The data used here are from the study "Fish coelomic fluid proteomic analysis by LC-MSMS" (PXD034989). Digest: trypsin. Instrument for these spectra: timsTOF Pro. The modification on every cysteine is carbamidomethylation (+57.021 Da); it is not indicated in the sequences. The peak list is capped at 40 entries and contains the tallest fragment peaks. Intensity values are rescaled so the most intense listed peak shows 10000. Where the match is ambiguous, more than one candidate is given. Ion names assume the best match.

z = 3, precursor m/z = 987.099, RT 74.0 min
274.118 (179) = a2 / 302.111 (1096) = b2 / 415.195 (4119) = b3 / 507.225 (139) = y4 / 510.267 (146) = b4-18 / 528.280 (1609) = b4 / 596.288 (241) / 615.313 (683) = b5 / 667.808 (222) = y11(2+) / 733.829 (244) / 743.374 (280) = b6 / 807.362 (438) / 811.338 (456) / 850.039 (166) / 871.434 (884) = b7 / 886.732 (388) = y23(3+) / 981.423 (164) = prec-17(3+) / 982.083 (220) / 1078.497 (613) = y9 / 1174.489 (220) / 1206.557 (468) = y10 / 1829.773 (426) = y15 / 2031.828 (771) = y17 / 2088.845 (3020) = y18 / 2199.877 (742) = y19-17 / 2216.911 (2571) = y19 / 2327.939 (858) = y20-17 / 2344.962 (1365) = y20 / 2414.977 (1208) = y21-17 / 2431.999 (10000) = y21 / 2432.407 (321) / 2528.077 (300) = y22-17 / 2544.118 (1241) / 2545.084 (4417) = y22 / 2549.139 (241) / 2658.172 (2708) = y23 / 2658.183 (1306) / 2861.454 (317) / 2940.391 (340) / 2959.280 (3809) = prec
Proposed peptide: DWLISQQGSDGCFMQQGTLYHNDMK (near certain, 99%)
Molecular formula: C126H187N35O42S3
Explained intensity: 88%
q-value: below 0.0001